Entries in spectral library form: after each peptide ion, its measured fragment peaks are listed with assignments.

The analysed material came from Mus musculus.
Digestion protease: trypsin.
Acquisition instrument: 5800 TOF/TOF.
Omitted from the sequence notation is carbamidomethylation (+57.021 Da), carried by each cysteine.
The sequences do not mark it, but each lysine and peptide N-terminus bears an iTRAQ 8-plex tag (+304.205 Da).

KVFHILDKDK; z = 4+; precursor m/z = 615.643
110.071 ; intensité 59.54 [Imm-H] | 143.094 ; intensité 29.95 | 143.100 ; intensité 64.25 | 143.109 ; intensité 32.83 | 145.100 ; intensité 100.00 | 147.107 ; intensité 57.24 | 153.108 ; intensité 25.08 | 158.084 ; intensité 91.43 | 159.090 ; intensité 42.41 | 161.111 ; intensité 25.84
163.098 ; intensité 44.31 | 163.111 ; intensité 52.22 | 165.118 ; intensité 34.00 | 170.102 ; intensité 16.67 | 186.152 ; intensité 8.87 | 187.124 ; intensité 12.57 | 187.129 ; intensité 12.57 | 188.107 ; intensité 14.67 | 188.145 ; intensité 12.35 | 201.182 ; intensité 97.35
203.184 ; intensité 7.85 | 209.102 ; intensité 9.33 | 219.192 ; intensité 26.27 | 305.214 ; intensité 7.59 [tag ion] | 339.205 ; intensité 11.69 | 451.317 ; intensité 17.23 [y1] | 469.233 ; intensité 10.82 | 478.331 ; intensité 10.31 | 492.303 ; intensité 9.08 | 519.329 ; intensité 8.36
532.374 ; intensité 9.69 | 546.863 ; intensité 27.59 | 548.337 ; intensité 7.95 [y2-H2O] | 555.320 ; intensité 7.90 | 560.856 ; intensité 34.05 [b4 2+] | 566.345 ; intensité 21.75 [y2] | 595.414 ; intensité 7.23 | 596.331 ; intensité 13.90 | 612.364 ; intensité 8.82 | 613.884 ; intensité 10.05 [y5 2+]
690.359 ; intensité 13.48 | 694.437 ; intensité 7.28 | 719.447 ; intensité 9.38 | 737.513 ; intensité 27.08 [b1] | 748.461 ; intensité 10.47 | 765.456 ; intensité 7.28 | 777.383 ; intensité 17.75 | 809.461 ; intensité 16.05 | 836.582 ; intensité 25.90 [b2] | 838.497 ; intensité 7.74
896.500 ; intensité 12.87 | 913.336 ; intensité 14.05 | 922.558 ; intensité 12.35 | 983.656 ; intensité 38.01 [b3] | 987.537 ; intensité 8.05 | 1073.682 ; intensité 10.00 | 1234.785 ; intensité 15.49 | 1309.747 ; intensité 12.10 | 1461.895 ; intensité 9.38 [b7] | 1993.237 ; intensité 16.41
2081.222 ; intensité 12.26 | 2240.346 ; intensité 20.72 | 2300.425 ; intensité 27.84 | 2319.450 ; intensité 11.08
Conf.: firm, 99%